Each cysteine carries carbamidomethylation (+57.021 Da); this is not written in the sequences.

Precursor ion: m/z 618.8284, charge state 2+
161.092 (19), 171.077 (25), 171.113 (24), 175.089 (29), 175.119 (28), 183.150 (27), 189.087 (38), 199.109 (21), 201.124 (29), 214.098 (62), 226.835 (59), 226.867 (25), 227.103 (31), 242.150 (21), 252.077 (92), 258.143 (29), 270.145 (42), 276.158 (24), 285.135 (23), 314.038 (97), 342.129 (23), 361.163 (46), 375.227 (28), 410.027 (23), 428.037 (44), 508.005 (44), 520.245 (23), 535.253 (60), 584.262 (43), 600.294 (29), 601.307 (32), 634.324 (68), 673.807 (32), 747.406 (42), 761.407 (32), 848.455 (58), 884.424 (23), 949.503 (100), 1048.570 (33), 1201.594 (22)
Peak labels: 535.253 is y5 | 634.324 is y6 | 747.406 is y7 | 848.455 is y8 | 949.503 is y9 | 1048.570 is y10 | 189.087 is b2 | 201.124 is y2-NH3 | 171.077 is b2-H2O | 270.145 is b3-H2O | 161.092 is a2
Possible sequences:
* STVTTLVGEMAK (99%)
Precursor error: -0.7 ppm
Intensity explained: 33%
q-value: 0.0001
From protein: UDP-N-acetylmuramoylalanine--D-glutamate ligase (murD, Q8X9Y9)
Observed mass: 1235.642 Da

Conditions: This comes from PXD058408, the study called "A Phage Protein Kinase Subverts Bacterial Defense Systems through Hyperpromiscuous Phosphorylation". The sample was prepared from Escherichia coli. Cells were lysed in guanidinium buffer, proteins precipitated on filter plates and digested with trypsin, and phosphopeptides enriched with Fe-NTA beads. Conditions of this sample: material: cells. The protease used was trypsin. Fragmentation by HCD.